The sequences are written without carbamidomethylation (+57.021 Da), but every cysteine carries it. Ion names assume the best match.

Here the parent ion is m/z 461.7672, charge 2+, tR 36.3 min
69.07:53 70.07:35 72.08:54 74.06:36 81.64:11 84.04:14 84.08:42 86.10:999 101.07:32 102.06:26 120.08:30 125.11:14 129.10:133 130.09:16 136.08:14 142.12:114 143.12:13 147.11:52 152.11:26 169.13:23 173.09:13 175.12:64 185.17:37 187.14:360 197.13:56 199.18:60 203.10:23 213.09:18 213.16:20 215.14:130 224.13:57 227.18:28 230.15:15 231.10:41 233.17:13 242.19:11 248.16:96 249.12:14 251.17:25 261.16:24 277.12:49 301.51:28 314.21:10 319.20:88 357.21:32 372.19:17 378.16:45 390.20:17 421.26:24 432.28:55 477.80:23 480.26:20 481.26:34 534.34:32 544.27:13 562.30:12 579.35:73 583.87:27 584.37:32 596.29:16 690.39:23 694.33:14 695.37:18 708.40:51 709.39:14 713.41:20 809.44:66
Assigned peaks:
- immonium T, 74.06
- immonium E-18, 84.04
- immonium K-17, 84.08
- immonium L/I, 86.10
- immonium E, 102.06
- immonium F, 120.08
- y1-18, 129.10
- y1-17, 130.09
- y1, 147.11
- internal-AT, 173.09
- a2, 187.14
- b2-18, 197.13
- internal-TE-28, 203.10
- internal-TE-18, 213.09
- b2, 215.14
- y2-18, 230.15
- internal-TE, 231.10
- internal-FL-28, 233.17
- y2, 248.16
- internal-EF-28, 249.12
- internal-FL, 261.16
- internal-EF, 277.12
- y3, 319.20
- internal-EFL-18, 372.19
- internal-TEF, 378.16
- internal-EFL, 390.20
- y4, 432.28
- y5, 579.35
- y6-18, 690.39
- y6, 708.40
- y7, 809.44
What it could be:
1) ITEFLATK | likely
2) ITEFIATK | long shot
These differ only by I and L, which have the same mass.
Observed mass: 921.520 Da

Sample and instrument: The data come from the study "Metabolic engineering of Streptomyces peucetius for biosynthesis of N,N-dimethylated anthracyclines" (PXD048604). Source species: Streptomyces peucetius subsp. caesius. The proteins underwent trypsin digestion. Instrument: Q Exactive HF; fragmentation: HCD.